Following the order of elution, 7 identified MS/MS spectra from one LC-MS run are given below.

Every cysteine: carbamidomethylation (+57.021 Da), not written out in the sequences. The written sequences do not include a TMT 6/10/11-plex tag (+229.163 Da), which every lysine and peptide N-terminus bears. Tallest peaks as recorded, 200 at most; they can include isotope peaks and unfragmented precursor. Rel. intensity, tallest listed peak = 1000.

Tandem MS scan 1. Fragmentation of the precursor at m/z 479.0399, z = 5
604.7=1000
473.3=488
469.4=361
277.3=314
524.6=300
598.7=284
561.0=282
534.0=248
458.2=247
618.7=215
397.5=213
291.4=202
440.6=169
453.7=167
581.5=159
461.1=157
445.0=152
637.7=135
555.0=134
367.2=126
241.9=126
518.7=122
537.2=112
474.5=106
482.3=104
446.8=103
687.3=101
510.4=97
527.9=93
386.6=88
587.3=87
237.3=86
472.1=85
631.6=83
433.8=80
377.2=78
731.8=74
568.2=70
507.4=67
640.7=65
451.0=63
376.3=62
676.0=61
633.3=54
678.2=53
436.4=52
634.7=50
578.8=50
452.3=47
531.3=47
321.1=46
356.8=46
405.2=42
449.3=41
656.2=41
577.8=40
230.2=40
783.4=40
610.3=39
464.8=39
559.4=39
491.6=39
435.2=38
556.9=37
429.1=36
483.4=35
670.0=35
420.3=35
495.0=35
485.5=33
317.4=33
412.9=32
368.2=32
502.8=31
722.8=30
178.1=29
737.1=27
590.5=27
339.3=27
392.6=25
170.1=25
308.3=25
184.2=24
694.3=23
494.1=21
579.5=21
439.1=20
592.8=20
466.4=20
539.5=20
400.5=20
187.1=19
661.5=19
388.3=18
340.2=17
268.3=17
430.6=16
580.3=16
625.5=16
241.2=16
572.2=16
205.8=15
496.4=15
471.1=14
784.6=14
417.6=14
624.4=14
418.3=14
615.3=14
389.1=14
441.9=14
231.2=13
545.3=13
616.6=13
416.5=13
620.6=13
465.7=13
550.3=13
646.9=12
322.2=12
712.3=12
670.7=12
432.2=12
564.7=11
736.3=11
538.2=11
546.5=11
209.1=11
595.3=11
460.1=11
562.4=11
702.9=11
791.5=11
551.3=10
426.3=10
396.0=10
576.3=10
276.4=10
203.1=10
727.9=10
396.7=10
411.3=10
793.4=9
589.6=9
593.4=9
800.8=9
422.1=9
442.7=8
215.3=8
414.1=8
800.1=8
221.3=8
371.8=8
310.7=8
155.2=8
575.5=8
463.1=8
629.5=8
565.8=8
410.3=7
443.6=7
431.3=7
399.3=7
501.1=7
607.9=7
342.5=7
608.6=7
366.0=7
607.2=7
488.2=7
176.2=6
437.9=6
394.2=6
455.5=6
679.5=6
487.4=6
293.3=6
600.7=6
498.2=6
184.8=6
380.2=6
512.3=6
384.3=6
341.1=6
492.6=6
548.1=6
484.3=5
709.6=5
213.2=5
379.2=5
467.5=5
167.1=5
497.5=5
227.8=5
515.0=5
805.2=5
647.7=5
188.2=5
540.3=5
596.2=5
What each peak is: 376.3 y(1), 473.3 y(2), 237.3 y(2) 2+, 633.3 y(3), 618.7 y(8) 2+, 687.3 y(9) 2+, 537.2 y(11) 3+, 604.7 y(13) 3+, 367.2 b(1), 482.3 b(2), 241.9 b(2) 2+, 581.5 b(3), 291.4 b(3) 2+, 783.4 b(5), 461.1 b(6) 2+, 510.4 b(7) 2+, 469.4 b(10) 3+, 339.3 a(1), 368.2 b(1) isotope, 474.5 y(2) isotope, 483.4 b(2) isotope, 784.6 b(5) isotope
Top hit: HDVMAHVHTFGHCCPK 99%
Molecular formula: C98[13C]8H161N29[15N]2O26S3 | Precursor mass error: +1.3 ppm | Intensity explained: 37% | Bonds covered: 11 of 15

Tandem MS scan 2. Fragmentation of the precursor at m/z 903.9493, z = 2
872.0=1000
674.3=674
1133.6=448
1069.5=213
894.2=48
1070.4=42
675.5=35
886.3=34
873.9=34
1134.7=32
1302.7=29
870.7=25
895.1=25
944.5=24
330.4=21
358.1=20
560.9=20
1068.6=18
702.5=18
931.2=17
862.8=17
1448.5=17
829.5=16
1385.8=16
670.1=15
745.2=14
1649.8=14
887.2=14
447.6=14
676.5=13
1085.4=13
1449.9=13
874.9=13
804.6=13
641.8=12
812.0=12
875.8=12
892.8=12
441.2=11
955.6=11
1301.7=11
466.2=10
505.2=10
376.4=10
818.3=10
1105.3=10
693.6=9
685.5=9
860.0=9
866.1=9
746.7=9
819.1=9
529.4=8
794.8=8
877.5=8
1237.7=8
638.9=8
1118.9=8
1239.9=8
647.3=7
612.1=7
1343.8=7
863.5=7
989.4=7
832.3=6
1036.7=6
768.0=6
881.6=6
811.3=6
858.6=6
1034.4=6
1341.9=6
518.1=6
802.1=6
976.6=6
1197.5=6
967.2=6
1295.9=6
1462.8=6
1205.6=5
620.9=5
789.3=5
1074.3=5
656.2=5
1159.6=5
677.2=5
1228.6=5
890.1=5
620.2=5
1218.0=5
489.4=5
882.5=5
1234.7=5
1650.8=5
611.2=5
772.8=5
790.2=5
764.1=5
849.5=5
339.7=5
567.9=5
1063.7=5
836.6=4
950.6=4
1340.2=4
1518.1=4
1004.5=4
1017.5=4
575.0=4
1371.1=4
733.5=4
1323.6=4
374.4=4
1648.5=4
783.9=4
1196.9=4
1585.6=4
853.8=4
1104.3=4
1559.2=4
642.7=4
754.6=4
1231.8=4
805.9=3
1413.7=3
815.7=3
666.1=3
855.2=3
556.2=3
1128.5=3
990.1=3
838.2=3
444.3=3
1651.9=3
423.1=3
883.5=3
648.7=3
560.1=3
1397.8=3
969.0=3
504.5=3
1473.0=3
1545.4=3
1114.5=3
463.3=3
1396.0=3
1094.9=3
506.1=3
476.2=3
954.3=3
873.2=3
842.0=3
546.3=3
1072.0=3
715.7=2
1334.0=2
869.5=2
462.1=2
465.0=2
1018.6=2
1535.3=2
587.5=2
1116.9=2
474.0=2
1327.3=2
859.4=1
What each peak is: 674.3 y(6), 1302.7 y(12), 358.1 b(1), 1133.6 b(8), 330.4 a(1), 1134.7 b(8) isotope
Top hit: QM[Oxidation]PSESLDPAFSPR 90%
Molecular formula: C75[13C]4H124N19[15N]O26S | Precursor mass error: +1.1 ppm | Intensity explained: 34% | Bonds covered: 3 of 13

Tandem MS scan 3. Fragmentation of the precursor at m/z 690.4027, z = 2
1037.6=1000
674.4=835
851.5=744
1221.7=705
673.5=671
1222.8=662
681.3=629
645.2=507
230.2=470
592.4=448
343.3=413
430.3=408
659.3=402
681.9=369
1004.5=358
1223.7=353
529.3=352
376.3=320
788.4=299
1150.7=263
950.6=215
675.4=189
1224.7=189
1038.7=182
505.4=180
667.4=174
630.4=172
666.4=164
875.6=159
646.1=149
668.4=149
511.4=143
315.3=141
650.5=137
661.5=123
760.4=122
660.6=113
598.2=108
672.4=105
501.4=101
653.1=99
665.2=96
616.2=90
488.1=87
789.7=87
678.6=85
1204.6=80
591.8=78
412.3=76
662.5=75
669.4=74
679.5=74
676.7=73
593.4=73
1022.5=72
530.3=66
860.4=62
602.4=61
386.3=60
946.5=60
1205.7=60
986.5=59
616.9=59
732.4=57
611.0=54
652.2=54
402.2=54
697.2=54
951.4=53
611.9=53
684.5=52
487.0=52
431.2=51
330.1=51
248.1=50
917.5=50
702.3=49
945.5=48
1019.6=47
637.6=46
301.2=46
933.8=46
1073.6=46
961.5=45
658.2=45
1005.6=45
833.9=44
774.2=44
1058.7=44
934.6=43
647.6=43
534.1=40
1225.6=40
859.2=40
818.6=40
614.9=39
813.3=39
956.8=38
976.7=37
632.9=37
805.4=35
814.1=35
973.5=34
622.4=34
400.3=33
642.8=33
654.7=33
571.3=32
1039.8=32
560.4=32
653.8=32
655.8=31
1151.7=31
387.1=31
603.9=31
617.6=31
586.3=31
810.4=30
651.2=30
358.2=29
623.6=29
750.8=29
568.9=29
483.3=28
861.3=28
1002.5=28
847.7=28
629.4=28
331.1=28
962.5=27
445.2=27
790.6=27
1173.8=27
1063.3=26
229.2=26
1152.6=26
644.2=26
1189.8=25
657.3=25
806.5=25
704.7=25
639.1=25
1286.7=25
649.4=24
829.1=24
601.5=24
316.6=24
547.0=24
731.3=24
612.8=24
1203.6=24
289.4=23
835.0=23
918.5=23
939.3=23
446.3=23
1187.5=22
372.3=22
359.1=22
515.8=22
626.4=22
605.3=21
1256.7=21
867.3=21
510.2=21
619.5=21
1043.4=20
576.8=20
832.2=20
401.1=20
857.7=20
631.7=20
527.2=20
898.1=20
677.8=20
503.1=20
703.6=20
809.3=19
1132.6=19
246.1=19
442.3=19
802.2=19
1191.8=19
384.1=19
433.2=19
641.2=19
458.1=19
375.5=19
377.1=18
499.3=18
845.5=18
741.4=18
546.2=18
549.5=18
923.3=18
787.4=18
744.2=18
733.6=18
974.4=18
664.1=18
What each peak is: 376.3 y(1), 505.4 y(2), 592.4 y(3), 851.5 y(5), 950.6 y(6), 1037.6 y(7), 343.3 b(1), 430.3 b(2), 529.3 b(3), 788.4 b(5), 875.6 b(6), 1004.5 b(7), 412.3 b(2)-H2O, 511.4 b(3)-H2O, 315.3 a(1), 501.4 a(3), 681.3 p-H2O 2+, 431.2 b(2) isotope, 530.3 b(3) isotope, 593.4 y(3) isotope, 1005.6 b(7) isotope, 1038.7 y(7) isotope
Top hit: LSVCVSEK 99%
Molecular formula: C54[13C]8H108N12[15N]2O18S | Precursor mass error: +0.9 ppm | Intensity explained: 34% | Bonds covered: 6 of 7

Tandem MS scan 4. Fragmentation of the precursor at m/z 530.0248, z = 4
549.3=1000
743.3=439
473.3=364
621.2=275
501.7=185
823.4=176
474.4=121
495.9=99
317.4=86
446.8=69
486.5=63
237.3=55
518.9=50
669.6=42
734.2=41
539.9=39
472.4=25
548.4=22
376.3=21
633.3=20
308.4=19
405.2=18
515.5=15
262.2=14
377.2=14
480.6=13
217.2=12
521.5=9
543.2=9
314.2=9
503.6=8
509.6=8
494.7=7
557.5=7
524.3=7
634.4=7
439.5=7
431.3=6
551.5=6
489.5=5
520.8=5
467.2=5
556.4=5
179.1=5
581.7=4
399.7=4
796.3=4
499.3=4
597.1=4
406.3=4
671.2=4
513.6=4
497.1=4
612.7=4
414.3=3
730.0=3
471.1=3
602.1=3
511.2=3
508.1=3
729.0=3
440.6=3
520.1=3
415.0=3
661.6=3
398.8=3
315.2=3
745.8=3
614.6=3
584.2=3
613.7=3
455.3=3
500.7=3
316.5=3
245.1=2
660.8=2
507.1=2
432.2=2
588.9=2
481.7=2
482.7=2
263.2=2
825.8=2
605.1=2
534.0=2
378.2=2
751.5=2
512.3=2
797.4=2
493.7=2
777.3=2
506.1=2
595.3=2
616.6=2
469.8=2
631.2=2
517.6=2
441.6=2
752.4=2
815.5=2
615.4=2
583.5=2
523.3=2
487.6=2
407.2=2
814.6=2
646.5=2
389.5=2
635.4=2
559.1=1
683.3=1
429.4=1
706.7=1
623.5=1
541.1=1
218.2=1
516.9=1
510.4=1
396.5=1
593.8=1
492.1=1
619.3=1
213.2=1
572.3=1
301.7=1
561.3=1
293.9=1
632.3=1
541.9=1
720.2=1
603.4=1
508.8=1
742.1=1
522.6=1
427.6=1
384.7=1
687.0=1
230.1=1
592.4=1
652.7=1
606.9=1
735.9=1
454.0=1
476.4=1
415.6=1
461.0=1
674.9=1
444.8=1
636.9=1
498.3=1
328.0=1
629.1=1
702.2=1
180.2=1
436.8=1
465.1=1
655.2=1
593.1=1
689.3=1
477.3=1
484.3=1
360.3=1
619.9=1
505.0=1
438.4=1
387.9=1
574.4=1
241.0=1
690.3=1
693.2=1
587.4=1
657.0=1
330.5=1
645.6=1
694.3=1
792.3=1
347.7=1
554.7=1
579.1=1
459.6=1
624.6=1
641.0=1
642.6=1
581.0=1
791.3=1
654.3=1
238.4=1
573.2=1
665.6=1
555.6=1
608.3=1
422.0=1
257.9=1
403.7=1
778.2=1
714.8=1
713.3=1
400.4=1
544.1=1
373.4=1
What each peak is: 376.3 y(1), 473.3 y(2), 237.3 y(2) 2+, 633.3 y(3), 317.4 y(3) 2+, 621.2 b(9) 2+, 669.6 b(10) 2+, 743.3 b(11) 2+, 474.4 y(2) isotope, 634.4 y(3) isotope
Top hit: GVCHIPM[Oxidation]AEPFCPK 90%
Molecular formula: C88[13C]8H151N21[15N]2O24S3 | Precursor mass error: +1.3 ppm | Intensity explained: 39% | Bonds covered: 5 of 13

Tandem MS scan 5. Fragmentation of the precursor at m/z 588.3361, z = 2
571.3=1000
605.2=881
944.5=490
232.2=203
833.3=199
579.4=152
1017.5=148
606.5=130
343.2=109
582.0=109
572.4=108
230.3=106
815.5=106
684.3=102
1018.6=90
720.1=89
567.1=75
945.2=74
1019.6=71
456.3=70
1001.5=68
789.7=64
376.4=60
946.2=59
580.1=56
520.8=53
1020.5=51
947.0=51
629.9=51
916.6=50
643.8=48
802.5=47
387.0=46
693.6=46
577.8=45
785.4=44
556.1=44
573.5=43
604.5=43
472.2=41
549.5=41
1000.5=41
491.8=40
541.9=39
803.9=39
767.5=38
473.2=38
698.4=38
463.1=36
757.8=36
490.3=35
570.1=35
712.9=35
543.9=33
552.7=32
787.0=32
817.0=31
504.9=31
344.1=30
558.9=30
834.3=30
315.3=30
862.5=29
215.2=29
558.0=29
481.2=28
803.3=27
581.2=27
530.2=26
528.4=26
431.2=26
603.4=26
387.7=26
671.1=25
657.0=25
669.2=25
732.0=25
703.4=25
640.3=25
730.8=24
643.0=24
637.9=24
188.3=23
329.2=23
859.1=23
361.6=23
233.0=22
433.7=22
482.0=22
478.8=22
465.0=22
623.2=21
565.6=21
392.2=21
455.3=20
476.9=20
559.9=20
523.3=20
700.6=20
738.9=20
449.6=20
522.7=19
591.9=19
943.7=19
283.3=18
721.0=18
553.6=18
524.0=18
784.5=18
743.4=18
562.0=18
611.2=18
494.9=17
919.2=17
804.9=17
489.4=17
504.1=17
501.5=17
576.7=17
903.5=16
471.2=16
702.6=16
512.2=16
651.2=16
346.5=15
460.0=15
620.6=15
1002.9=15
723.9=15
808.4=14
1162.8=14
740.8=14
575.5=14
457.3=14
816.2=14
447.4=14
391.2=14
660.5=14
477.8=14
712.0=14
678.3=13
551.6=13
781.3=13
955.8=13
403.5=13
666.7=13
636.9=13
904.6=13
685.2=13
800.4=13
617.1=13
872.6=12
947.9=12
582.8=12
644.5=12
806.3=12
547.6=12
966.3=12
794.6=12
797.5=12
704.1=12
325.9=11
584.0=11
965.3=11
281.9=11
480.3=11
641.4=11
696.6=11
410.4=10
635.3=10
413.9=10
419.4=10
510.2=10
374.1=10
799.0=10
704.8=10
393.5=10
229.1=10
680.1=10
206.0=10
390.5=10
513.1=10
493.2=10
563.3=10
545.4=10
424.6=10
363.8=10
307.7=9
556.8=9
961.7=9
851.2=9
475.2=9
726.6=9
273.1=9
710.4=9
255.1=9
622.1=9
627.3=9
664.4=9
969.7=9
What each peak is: 232.2 y(2), 605.2 y(5), 720.1 y(6), 833.3 y(7), 343.2 b(1), 456.3 b(2), 571.3 b(3), 684.3 b(4), 815.5 b(5), 944.5 b(6), 1001.5 b(7), 579.4 p-H2O 2+, 457.3 b(2) isotope, 572.4 b(3) isotope, 685.2 b(4) isotope, 721.0 y(6) isotope, 834.3 y(7) isotope
Top hit: ILDLMEGR 99%
Molecular formula: C48[13C]4H91N12[15N]O15S | Precursor mass error: -0.5 ppm | Intensity explained: 44% | Bonds covered: 7 of 7

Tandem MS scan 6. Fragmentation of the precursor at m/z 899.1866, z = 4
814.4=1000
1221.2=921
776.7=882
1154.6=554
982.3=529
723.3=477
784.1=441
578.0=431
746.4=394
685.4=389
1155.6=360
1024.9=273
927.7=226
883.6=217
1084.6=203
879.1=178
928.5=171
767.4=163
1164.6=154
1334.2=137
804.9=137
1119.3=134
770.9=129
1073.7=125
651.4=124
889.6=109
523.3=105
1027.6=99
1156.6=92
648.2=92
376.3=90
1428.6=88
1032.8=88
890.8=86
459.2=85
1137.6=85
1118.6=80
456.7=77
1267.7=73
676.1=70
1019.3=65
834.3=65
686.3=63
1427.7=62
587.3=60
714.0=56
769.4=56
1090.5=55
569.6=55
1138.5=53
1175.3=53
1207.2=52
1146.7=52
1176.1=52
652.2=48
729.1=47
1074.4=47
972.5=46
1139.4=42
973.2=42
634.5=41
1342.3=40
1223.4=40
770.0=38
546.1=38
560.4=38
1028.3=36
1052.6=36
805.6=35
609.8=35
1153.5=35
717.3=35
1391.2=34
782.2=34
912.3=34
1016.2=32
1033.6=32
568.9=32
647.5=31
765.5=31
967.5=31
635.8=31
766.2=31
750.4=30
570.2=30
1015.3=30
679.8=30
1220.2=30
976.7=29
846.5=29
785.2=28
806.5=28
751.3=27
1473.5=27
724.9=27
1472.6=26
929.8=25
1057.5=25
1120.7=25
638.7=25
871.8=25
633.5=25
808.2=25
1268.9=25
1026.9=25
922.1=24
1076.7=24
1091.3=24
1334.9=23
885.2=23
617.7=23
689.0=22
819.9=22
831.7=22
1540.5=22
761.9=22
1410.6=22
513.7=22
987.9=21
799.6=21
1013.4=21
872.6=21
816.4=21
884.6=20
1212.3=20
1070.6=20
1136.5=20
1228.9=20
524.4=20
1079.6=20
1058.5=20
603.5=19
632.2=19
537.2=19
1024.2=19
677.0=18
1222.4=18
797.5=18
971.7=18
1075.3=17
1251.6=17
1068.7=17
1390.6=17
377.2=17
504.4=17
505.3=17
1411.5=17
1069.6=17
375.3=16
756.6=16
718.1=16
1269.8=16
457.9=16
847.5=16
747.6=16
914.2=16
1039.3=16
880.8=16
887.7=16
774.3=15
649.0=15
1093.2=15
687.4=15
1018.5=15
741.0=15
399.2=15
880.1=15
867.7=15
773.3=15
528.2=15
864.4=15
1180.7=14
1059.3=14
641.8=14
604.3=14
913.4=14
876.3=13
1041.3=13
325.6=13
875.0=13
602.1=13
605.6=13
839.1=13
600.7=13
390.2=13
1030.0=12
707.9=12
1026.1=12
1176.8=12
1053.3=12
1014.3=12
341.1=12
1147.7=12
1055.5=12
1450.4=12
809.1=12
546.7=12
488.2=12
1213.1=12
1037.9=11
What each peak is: 376.3 y(1), 523.3 y(2), 651.4 y(3), 814.4 y(4), 1057.5 y(6), 1154.6 y(7), 578.0 y(7) 2+, 1267.7 y(8), 1427.7 y(9), 1027.6 b(15) 2+, 685.4 b(15) 3+, 723.3 b(16) 3+, 776.7 b(17) 3+, 889.6 b(20) 3+, 1073.7 b(24) 3+, 1137.6 y(7)-NH3, 1024.9 b(23) 3+ or y(14)-NH3 2+, 377.2 y(1) isotope, 524.4 y(2) isotope, 652.2 y(3) isotope, 1058.5 y(6) isotope, 1155.6 y(7) isotope, 1268.9 y(8) isotope
Top hit: NARPEDLMNMQHCNLLCLPENYQM[Oxidation]K 99%
Molecular formula: C145[13C]8H247N41[15N]2O46S5 | Precursor mass error: +1.4 ppm | Intensity explained: 38% | Bonds covered: 10 of 24

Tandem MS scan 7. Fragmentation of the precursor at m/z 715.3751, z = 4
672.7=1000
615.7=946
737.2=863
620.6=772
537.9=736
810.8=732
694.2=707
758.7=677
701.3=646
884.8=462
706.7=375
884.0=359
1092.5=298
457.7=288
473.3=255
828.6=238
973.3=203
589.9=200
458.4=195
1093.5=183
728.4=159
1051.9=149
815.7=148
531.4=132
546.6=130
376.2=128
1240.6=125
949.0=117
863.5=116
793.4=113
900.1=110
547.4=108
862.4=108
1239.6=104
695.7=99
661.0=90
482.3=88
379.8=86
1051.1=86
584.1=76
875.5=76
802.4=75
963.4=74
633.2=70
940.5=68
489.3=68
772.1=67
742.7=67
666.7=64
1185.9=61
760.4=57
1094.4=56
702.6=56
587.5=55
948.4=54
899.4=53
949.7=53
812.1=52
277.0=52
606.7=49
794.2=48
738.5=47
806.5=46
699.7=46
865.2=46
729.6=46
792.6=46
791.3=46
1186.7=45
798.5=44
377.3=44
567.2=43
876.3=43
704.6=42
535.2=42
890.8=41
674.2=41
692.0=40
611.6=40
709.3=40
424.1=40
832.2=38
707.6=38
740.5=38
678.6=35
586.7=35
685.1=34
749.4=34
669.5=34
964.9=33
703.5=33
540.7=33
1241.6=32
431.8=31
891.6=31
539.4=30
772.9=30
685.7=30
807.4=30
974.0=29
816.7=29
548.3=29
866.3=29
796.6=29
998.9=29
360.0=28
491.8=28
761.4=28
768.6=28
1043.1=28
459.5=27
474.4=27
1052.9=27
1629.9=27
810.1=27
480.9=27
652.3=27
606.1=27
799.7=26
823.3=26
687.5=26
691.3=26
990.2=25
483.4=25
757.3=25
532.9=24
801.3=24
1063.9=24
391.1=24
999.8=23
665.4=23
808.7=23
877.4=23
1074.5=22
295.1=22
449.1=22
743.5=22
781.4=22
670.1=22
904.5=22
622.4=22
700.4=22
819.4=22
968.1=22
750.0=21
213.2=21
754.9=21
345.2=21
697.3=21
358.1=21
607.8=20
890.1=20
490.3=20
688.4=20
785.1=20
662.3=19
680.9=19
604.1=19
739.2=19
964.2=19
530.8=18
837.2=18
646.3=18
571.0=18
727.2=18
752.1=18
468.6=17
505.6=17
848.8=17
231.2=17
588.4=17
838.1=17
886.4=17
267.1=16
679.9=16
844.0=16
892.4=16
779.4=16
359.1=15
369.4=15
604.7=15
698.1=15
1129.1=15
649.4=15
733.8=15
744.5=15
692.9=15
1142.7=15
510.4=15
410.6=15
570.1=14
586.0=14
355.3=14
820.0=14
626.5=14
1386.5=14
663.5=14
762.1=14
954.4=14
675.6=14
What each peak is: 376.2 y(1), 546.6 y(3), 379.8 y(5) 2+, 531.4 y(7) 2+, 615.7 y(9) 2+, 672.7 y(10) 2+, 737.2 y(11) 2+, 810.8 y(12) 2+, 884.0 y(13) 2+, 589.9 y(13) 3+, 345.2 b(1), 458.4 b(2), 587.5 b(3), 862.4 b(5), 1092.5 b(7), 1239.6 b(8), 620.6 b(8) 2+, 694.2 b(9) 2+, 1629.9 b(11), 815.7 b(11) 2+, 973.3 b(14) 2+, 1051.1 b(15) 2+, 758.7 y(5) or b(10) 2+, 377.3 y(1) isotope, 459.5 b(2) isotope, 588.4 b(3) isotope, 1093.5 b(7) isotope
Top hit: DIEQFTEFFENPAFRPDGLK 99%
Molecular formula: C127[13C]8H198N28[15N]2O38 | Precursor mass error: +0.7 ppm | Intensity explained: 48% | Bonds covered: 14 of 19

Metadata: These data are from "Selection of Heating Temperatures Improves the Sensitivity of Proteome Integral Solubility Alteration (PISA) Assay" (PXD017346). Organism: Homo sapiens. Sample conditions: material: cell line lysate. The peptides come from proteins digested with trypsin. Fragmentation by CID; spectra measured on Orbitrap Fusion. The fragment scans are low resolution (about ±0.5 m/z).